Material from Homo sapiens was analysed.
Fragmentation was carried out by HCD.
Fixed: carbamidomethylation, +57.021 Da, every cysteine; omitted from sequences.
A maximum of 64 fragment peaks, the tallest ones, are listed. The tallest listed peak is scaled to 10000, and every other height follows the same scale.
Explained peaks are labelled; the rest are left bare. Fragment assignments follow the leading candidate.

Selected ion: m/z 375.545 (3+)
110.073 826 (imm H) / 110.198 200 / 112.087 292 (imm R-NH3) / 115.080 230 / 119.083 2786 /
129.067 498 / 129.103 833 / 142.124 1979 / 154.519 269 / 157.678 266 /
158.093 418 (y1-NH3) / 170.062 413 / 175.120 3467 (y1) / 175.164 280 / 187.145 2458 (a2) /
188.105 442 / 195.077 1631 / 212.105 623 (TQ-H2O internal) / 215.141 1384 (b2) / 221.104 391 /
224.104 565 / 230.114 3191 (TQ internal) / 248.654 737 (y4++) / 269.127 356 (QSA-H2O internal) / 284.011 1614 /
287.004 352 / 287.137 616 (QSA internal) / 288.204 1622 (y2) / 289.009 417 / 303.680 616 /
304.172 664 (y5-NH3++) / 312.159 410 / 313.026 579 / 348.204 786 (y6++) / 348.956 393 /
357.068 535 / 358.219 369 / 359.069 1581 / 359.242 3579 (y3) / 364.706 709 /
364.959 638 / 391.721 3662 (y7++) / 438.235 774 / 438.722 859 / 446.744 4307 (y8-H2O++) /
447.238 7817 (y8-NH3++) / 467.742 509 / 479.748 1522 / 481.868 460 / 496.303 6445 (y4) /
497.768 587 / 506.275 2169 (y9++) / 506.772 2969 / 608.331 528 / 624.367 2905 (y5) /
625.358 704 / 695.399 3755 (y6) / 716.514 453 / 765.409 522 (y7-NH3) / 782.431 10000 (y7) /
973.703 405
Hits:
1) ITQSAQHALR (99%)
PTMs: none
Elemental formula: C47H81N17O15
Source protein: Interleukin enhancer-binding factor 3 (ILF3, Q12906)
Location: 314-323